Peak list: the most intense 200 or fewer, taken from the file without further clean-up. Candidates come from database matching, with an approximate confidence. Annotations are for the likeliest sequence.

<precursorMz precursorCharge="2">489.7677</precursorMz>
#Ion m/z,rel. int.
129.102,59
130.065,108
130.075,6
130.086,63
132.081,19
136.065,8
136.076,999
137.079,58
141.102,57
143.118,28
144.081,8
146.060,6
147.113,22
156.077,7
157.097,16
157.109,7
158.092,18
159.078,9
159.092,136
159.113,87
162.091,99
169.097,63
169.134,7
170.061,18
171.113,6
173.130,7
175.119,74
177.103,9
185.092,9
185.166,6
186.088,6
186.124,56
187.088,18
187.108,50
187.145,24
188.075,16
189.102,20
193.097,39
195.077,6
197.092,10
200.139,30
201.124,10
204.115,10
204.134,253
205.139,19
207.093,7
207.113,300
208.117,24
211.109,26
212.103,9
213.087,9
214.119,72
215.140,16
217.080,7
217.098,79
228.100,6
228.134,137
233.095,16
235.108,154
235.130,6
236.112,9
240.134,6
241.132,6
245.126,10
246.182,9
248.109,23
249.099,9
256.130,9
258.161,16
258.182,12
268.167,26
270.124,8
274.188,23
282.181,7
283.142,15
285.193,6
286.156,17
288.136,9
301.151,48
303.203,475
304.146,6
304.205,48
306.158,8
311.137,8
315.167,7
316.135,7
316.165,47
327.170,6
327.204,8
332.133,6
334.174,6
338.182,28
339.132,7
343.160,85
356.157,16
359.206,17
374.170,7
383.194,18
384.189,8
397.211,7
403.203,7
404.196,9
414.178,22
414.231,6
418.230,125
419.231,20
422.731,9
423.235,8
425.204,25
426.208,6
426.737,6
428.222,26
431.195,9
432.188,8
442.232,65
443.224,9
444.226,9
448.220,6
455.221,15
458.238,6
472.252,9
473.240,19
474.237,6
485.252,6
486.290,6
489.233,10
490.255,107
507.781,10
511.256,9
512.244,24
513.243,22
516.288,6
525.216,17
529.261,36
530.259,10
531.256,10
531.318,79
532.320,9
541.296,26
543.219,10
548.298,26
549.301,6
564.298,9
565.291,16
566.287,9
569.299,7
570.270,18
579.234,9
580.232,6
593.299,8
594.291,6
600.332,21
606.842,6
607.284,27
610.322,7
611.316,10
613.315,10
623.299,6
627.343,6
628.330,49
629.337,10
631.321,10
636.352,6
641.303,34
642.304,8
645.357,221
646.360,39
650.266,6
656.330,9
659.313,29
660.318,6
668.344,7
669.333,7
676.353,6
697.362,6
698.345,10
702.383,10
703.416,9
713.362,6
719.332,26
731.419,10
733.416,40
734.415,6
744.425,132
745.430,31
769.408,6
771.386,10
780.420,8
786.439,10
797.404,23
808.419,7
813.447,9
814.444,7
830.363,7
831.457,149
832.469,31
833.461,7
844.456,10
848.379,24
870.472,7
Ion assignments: 204.134 y1+ +K[+57.0215], 303.203 y2+ +V, 418.230 y3+ +D, 531.318 y4+ +L, 645.357 y5+ +N, 744.425 y6+ +V, 831.457 y7+ +S, 235.108 b2+ +FS, 334.174 b3+ +V, 448.220 b4+ +N, 186.124 y1-H2O+, 187.108 y1-NH3+, 285.193 y2-H2O+, 627.343 y5-H2O+, 628.330 y5-NH3+, 813.447 y7-H2O+, 217.098 b2-H2O+, 316.165 b3-H2O+, 431.195 b4-NH3+, 207.113 a2+, 283.142 internal-SVN-H2O, 301.151 internal-SVN, 327.204 internal-VNL, 343.160 internal-NLD, 414.231 internal-SVNL, 442.232 internal-VNLD, 205.139 y1+ isotope, 208.117 a2+ isotope, 236.112 b2+ isotope, 304.205 y2+ isotope, 419.231 y3+ isotope, 532.320 y4+ isotope, 629.337 y5-NH3+ isotope, 646.360 y5+ isotope, 745.430 y6+ isotope, 814.444 y7-H2O+ isotope
Sequences that fit:
* FSVNLDVK[+57.0215], 0.75
Observed mass: 977.521 Da

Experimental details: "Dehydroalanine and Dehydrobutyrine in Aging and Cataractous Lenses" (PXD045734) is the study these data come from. This one is from Homo sapiens. Protease: trypsin. Spectra were recorded on Q Exactive using HCD fragmentation.